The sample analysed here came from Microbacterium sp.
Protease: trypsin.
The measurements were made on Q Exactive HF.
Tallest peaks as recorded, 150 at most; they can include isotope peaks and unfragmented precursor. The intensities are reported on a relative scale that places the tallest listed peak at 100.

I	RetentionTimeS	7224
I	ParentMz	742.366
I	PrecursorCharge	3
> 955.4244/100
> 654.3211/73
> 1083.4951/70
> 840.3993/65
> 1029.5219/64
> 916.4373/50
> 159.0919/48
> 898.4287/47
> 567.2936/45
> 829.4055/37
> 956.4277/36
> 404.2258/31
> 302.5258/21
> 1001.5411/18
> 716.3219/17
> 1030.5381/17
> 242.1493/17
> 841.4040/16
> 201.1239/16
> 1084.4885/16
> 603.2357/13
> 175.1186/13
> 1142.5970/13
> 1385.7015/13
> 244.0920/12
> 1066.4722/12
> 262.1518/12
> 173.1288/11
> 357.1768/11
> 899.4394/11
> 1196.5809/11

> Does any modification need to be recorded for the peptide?
The answer is no.

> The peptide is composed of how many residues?
The peptide has 19 residues.

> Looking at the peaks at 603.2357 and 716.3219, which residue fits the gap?
Subtraction gives 113.0862, which matches the residue mass of leucine or isoleucine (L/I) (113.0841).

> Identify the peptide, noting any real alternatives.
TDRDDLISLLQDWSYAASR
Est. probability: 99%

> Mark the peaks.
ion	m/z
W immonium	159.0919
internal IS-CO	173.1288
y1	175.1186
internal IS	201.1239
internal LQ	242.1493
internal QD	244.0920
y2	262.1518
internal LQD	357.1768
y4	404.2258
y5	567.2936
b5	603.2357
y6	654.3211
b6	716.3219
b7	829.4055
y7	840.3993
y7 isotope	841.4040
b8-H2O	898.4287
b8-H2O isotope	899.4394
b8	916.4373
y8	955.4244
y8 isotope	956.4277
b9	1029.5219
y9-NH3	1066.4722
y9	1083.4951
b10	1142.5970
y10	1196.5809
b12	1385.7015

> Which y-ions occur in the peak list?
y1, y2, y4, y5, y6, y7, y8, y9 and y10.